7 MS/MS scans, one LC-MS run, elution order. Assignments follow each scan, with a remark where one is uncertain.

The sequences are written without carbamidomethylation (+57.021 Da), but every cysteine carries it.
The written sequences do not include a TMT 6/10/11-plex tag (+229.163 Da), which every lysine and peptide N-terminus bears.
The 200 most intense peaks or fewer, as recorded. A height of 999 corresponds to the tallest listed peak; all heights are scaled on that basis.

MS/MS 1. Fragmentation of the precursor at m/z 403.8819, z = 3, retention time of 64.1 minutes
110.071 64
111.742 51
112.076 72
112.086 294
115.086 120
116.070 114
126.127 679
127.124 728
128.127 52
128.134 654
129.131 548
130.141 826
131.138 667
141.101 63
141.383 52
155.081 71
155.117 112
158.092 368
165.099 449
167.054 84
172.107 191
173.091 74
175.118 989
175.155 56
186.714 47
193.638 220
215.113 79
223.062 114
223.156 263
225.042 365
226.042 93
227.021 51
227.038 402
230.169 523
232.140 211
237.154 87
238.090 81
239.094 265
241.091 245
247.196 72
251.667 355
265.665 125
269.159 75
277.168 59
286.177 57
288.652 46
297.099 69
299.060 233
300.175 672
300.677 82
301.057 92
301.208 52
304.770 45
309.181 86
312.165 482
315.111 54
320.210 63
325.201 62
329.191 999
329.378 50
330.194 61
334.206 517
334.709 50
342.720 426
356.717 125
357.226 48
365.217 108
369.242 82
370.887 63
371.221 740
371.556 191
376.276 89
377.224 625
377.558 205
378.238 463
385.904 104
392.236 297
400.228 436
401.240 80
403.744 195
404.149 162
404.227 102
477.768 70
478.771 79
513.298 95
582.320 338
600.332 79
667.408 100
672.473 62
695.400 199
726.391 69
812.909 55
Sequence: RSGS(ph)LAPGR
Assignment confidence: secure
What each peak is:
ion	m/z
Imm-R-NH3	112.09
tag reporter	126.13
tag reporter	127.12
tag reporter	128.13
tag reporter	128.13
tag reporter	129.13
tag reporter	130.14
tag reporter	131.14
internal PG	155.08
y1-NH3	158.09
y3++	165.10
y1	175.12
b1++	193.64
y2-NH3	215.11
whole tag	230.17
y2	232.14
b2++	237.15
b3++	265.67
b4-H3PO4++	300.18
b4-H3PO4++ iso1	300.68
y3-NH3	312.17
y3	329.19
y3 iso1	330.19
b5-H3PO4++	356.72
parent-H3PO4+++	371.22
parent-H3PO4+++ iso1	371.56
b6-H3PO4++	392.24
y4	400.23
b3-NH3	513.30
y8-H3PO4	726.39

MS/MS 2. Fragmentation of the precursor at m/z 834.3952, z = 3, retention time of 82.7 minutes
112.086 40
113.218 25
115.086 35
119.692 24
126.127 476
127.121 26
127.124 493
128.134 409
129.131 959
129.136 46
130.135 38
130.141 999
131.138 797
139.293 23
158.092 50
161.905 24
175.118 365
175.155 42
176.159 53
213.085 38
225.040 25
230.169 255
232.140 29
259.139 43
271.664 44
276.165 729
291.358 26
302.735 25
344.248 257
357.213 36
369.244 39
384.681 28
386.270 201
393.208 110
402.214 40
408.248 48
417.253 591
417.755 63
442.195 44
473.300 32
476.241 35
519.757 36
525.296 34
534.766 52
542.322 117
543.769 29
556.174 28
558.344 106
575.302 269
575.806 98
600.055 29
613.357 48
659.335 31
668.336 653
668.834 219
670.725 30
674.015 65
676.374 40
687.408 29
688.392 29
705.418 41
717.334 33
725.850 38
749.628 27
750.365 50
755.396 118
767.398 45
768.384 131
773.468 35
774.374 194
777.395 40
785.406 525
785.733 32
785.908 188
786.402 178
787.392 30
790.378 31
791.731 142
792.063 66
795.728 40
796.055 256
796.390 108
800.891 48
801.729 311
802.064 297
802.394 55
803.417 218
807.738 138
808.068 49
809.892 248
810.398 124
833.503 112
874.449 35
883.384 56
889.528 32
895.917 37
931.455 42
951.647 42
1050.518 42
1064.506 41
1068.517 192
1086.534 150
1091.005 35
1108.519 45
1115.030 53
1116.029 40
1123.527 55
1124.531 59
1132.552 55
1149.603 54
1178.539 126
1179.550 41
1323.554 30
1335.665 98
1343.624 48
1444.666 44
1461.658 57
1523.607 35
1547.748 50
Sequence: RSS(ph)AGDAPDGEGSGDKAETR
Assignment confidence: probable
Competing matches: RS(ph)SAGDAPDGEGSGDKAETR (outside chance)
What each peak is, taking the likeliest candidate:
ion	m/z
Imm-R-NH3	112.09
tag reporter	126.13
tag reporter	127.12
tag reporter	127.12
tag reporter	128.13
tag reporter	129.13
tag reporter	129.14
tag reporter	130.14
tag reporter	130.14
tag reporter	131.14
y1-NH3	158.09
y1	175.12
internal PD	213.09
whole tag	230.17
y2-NH3	259.14
b3-H3PO4++	271.66
y2	276.17
b5++	384.68
b1	386.27
b6-H3PO4++	393.21
y5-H2O++	408.25
y5++	417.25
y5++ iso1	417.76
b6++	442.20
b2	473.30
y4	476.24
b9-H3PO4++	534.77
b3-H3PO4	542.32
internal KAE	558.34
y9++	575.30
y9++ iso1	575.81
b4-H3PO4	613.36
y11-H2O++	659.34
y11++	668.34
y11++ iso1	668.83
y12-NH3++	717.33
y12++	725.85
y13++	774.37
b6-H3PO4	785.41
y14-H2O++	800.89
parent-H3PO4+++	801.73
parent-H3PO4+++ iso1	802.06
parent-H3PO4+++ iso2	802.39
y14++	809.89
y14++ iso1	810.40
b6	883.38
y16++	895.92
b18-H3PO4++	1064.51
b9-H3PO4	1068.52
b19-H3PO4++	1115.03
y9	1149.60
y11	1335.67
y13	1547.75

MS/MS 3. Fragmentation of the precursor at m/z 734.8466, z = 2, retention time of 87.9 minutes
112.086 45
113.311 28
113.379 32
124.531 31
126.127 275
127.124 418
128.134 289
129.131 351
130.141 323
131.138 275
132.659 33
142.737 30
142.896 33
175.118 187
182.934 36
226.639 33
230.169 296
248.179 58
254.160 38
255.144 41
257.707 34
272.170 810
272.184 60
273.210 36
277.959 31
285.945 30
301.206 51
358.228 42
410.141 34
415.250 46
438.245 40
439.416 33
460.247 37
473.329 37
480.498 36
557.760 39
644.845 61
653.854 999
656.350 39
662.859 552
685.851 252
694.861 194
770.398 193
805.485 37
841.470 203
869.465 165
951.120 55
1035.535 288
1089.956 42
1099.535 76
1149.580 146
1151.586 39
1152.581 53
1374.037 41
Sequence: AGGPGSNVM(ox)T(ph)PR
Assignment confidence: secure
What each peak is:
ion	m/z
Imm-R-NH3	112.09
tag reporter	126.13
tag reporter	127.12
tag reporter	128.13
tag reporter	129.13
tag reporter	130.14
tag reporter	131.14
y1	175.12
whole tag	230.17
y2-H2O	254.16
y2-NH3	255.14
y2	272.17
a1	273.21
b1	301.21
b2	358.23
b3	415.25
b6	656.35
parent-H3PO4++	685.85
b7	770.40
a8	841.47
b8	869.47
b10-H3PO4	1099.54

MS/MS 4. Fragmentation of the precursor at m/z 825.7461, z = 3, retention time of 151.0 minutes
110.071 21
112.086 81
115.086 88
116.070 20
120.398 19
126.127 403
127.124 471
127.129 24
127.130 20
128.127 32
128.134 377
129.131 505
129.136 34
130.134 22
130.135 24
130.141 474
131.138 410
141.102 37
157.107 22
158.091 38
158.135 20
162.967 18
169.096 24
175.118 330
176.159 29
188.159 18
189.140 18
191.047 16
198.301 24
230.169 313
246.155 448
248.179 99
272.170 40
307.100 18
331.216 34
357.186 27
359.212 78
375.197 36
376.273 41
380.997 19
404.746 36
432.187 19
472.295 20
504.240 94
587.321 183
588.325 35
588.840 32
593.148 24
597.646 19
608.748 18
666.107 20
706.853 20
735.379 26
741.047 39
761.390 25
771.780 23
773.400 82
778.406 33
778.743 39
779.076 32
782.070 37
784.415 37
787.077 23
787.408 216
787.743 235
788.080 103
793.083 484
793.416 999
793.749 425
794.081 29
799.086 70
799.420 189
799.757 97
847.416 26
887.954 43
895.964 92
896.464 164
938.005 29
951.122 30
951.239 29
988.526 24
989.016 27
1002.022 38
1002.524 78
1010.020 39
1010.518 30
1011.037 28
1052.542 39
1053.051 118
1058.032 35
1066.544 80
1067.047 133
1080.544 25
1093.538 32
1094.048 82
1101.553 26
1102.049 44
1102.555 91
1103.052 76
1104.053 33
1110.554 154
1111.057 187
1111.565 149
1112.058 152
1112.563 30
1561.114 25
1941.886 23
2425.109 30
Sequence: ELDMTKS(ph)RELTEEEAR
Assignment confidence: favoured
Competing matches: ELDMT(ph)KSRELTEEEAR (outside chance); ELDMTKSRELT(ph)EEEAR (outside chance)
What each peak is, taking the likeliest candidate:
ion	m/z
Imm-R-NH3	112.09
tag reporter	126.13
tag reporter	127.12
tag reporter	127.13
tag reporter	127.13
tag reporter	128.13
tag reporter	128.13
tag reporter	129.13
tag reporter	129.14
tag reporter	130.13
tag reporter	130.14
tag reporter	130.14
tag reporter	131.14
y1-H2O	157.11
y1-NH3	158.09
y1	175.12
whole tag	230.17
y2	246.16
a1	331.22
y3-H2O	357.19
b1	359.21
y3	375.20
b2	472.30
y4	504.24
b3	587.32
b3 iso1	588.33
b6++	588.84
parent-H3PO4+++	793.08
parent-H3PO4+++ iso1	793.42
parent-H3PO4+++ iso2	793.75
parent-H3PO4+++ iso3	794.08
y7	847.42
y13-H3PO4++	895.96
y13-H3PO4++ iso1	896.46
b13-H3PO4++	1002.02
b13-H3PO4++ iso1	1002.52
y15-H3PO4++	1010.02
y15-H3PO4++ iso1	1010.52
b14-H3PO4++	1066.54
b14-H3PO4++ iso1	1067.05

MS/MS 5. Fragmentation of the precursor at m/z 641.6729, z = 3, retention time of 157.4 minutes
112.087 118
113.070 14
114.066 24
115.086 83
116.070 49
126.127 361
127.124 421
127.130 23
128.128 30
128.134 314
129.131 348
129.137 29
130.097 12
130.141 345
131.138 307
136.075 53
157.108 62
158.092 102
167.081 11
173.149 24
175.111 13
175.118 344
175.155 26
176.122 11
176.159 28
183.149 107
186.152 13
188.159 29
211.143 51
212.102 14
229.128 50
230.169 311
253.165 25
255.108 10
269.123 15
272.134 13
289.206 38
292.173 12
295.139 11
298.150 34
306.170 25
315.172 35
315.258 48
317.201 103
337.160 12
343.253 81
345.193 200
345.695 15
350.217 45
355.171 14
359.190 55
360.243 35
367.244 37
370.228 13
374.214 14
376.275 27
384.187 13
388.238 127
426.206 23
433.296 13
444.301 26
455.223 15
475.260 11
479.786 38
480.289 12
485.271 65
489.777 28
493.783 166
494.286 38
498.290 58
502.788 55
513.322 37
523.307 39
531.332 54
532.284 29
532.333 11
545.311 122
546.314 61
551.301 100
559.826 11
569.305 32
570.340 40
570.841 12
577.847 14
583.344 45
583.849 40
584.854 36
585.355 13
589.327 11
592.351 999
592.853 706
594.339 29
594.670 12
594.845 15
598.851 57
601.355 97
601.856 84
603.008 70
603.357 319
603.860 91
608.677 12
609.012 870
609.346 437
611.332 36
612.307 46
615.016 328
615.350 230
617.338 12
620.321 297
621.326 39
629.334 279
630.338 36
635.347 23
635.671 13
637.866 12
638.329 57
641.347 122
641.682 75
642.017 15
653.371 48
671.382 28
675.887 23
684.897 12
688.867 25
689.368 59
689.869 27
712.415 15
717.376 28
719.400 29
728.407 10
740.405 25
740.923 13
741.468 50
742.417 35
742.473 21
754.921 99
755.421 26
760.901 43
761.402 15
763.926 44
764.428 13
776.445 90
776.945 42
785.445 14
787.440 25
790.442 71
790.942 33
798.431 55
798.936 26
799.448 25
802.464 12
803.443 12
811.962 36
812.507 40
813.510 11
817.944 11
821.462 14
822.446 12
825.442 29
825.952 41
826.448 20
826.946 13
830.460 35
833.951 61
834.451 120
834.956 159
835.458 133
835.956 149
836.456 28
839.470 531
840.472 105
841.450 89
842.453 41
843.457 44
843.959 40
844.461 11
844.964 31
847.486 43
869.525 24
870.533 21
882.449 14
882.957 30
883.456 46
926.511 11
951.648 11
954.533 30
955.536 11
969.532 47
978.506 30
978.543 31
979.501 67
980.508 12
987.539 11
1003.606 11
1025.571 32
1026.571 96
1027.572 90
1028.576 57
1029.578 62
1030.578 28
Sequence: SAYS(ph)PLRPLPGTGAAR
Assignment confidence: secure
What each peak is:
ion	m/z
Imm-R-NH3	112.09
tag reporter	126.13
tag reporter	127.12
tag reporter	127.13
tag reporter	128.13
tag reporter	128.13
tag reporter	129.13
tag reporter	129.14
tag reporter	130.14
tag reporter	131.14
Imm-Y	136.08
y1-H2O	157.11
y1-NH3	158.09
y1	175.12
y1 iso1	176.12
internal PL-CO	183.15
internal PL	211.14
y2-NH3	229.13
whole tag	230.17
a1	289.21
y7++	315.17
b1	317.20
a2	360.24
internal PLR	367.24
b2-H2O	370.23
y4	374.21
internal PGTGA	384.19
b2	388.24
internal PGTGAA	455.22
y5	475.26
y10-NH3++	489.78
b7-H3PO4++	493.78
b7-H3PO4++ iso1	494.29
y10++	498.29
a3	523.31
y6	532.28
b3	551.30
b9-H3PO4++	598.85
y12++	603.36
y12++ iso1	603.86
parent-H3PO4+++	609.01
parent-H3PO4+++ iso1	609.35
y7-NH3	612.31
b4-H3PO4	620.32
b4-H3PO4 iso1	621.33
y7	629.33
y7 iso1	630.34
parent-H2O+++	635.67
y13-H3PO4++	637.87
b11-H3PO4++	675.89
b5-H3PO4	717.38
y14-H3PO4++	719.40
y8	742.42
b13-H3PO4++	754.92
b13-H3PO4++ iso1	755.42
b14-H3PO4++	790.44
b14-H3PO4++ iso1	790.94
y9-H2O	821.46
y9-NH3	822.45
b15-H3PO4++	825.95
b15-H3PO4++ iso1	826.45
b15-H3PO4++ iso2	826.95
b6-H3PO4	830.46
y9	839.47
y9 iso1	840.47
y10-NH3	978.54

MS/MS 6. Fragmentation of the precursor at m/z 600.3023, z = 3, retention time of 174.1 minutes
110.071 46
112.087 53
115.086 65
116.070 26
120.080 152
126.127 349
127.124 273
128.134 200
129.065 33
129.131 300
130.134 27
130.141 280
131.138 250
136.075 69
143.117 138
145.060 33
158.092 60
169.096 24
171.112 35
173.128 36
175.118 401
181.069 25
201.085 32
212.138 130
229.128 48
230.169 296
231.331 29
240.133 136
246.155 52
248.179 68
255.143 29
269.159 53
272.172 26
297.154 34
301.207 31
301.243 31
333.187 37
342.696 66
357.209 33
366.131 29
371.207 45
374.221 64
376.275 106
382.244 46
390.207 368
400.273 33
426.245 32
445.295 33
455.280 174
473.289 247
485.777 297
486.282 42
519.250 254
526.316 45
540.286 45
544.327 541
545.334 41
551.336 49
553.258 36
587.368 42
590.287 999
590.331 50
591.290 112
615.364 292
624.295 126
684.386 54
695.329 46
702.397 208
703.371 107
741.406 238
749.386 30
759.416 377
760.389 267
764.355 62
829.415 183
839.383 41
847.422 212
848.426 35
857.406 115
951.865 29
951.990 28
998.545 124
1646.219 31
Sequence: GSVAAS(ph)GLSGIAEGSAR
Assignment confidence: probable
Competing matches: GSVAASGLS(ph)GIAEGSAR (outside chance)
What each peak is, taking the likeliest candidate:
ion	m/z
Imm-R-NH3	112.09
tag reporter	126.13
tag reporter	127.12
tag reporter	128.13
tag reporter	129.13
tag reporter	130.13
tag reporter	130.14
tag reporter	131.14
internal VA-CO	143.12
internal SG	145.06
y1-NH3	158.09
internal VA	171.11
y1	175.12
internal AE	201.09
y2-NH3	229.13
whole tag	230.17
y2	246.16
y3	333.19
b2	374.22
y4	390.21
a3	445.30
b3-H2O	455.28
b3	473.29
y5	519.25
b4-H2O	526.32
b4	544.33
b4 iso1	545.33
a5	587.37
y6	590.29
y6 iso1	591.29
b5	615.36
b6-H3PO4	684.39
y7	703.37
b7-H3PO4	741.41
y8	760.39
b6-H2O	764.36
y9-H2O	829.42
b7	839.38
y9	847.42
y9 iso1	848.43
b10-H3PO4	998.55

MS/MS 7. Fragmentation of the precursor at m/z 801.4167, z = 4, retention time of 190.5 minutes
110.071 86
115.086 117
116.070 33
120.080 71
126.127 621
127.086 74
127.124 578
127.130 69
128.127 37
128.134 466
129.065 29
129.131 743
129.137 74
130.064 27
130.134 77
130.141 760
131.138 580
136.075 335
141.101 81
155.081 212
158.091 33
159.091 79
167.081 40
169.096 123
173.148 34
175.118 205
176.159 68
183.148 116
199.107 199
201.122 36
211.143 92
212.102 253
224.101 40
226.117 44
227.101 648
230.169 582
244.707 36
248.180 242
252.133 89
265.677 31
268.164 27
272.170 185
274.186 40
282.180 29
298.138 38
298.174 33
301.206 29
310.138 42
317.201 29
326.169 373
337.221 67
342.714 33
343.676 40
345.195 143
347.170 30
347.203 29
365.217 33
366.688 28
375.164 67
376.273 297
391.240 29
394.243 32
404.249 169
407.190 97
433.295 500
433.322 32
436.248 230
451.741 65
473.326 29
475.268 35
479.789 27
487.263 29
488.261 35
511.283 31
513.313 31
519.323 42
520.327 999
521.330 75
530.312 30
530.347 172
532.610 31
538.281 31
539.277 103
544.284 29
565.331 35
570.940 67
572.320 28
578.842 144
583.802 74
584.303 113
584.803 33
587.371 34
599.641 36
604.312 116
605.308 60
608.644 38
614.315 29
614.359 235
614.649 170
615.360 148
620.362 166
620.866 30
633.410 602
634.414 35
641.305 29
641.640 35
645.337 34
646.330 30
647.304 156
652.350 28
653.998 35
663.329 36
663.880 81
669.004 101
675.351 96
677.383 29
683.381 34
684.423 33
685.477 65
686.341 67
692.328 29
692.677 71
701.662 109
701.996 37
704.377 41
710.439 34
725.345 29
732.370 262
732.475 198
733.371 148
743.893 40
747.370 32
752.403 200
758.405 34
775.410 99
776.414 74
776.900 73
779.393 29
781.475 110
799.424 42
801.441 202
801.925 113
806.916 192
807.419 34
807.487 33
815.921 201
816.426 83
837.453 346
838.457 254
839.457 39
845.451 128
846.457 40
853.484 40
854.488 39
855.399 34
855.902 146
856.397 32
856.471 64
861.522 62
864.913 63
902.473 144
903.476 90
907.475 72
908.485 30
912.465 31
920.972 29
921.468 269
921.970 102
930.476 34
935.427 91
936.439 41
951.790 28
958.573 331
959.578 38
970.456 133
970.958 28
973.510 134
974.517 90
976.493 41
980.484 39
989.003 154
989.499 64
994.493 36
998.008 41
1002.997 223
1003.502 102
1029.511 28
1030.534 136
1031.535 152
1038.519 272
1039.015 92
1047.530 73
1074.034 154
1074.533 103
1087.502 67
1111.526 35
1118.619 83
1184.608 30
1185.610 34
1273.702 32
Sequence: DGHFLKT(ph)SCGSPNYAAPEVISGK
Assignment confidence: favoured
Competing matches: DGHFLKTS(ph)CGSPNYAAPEVISGK (outside chance)
What each peak is, taking the likeliest candidate:
ion	m/z
Imm-H	110.07
Imm-F	120.08
tag reporter	126.13
tag reporter	127.12
tag reporter	127.13
tag reporter	128.13
tag reporter	128.13
tag reporter	129.13
tag reporter	129.14
tag reporter	130.13
tag reporter	130.14
tag reporter	131.14
Imm-Y	136.08
internal AP-CO	141.10
internal AP	169.10
internal PE-CO	199.11
internal IS	201.12
internal PN	212.10
internal PE	227.10
whole tag	230.17
internal APE	298.14
a1	317.20
internal PEV	326.17
b4++	343.68
b1	345.20
internal PNY	375.16
y1	376.27
y2	433.30
y7++	479.79
a3	511.28
y3	520.33
y3 iso1	521.33
b3	539.28
b6++	578.84
b7-H3PO4++	620.36
b7-H3PO4++ iso1	620.87
y4	633.41
y4 iso1	634.41
b13+++	647.30
b8-H3PO4++	663.88
b4	686.34
b14+++	701.66
b14+++ iso1	702.00
b15+++	725.35
y5	732.48
b9-H3PO4++	743.89
b5	799.42
b11-H3PO4++	815.92
b11-H3PO4++ iso1	816.43
b11-H2O++	855.90
b11-H2O++ iso1	856.40
y6	861.52
b11++	864.91
b13-H3PO4++	921.47
b13-H3PO4++ iso1	921.97
y7	958.57
y7 iso1	959.58
b13++	970.46
b13++ iso1	970.96
b14-H3PO4++	1003.00
b14-H3PO4++ iso1	1003.50
b15-H3PO4++	1038.52
b15-H3PO4++ iso1	1039.02
b16-H3PO4++	1074.03
b16-H3PO4++ iso1	1074.53
b15++	1087.50

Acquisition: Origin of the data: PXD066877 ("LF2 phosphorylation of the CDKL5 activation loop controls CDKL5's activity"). Sample organism: Chlamydomonas reinhardtii. The study asks how the kinase CDKL5 (LF5) is activated by LF2 and how its loss changes cilia in Chlamydomonas. Purified flagella from wild type and lf5 mutant cells, along with CDKL5 mutant and rescued strains, were compared by TMT-labelled proteomics and phosphoproteomics. Each run holds a TMT mix of several strains. Sample details: method: TMT 6-plex, Q Exactive Plus. Proteins were cut into peptides with trypsin. The peptide ions were fragmented by HCD.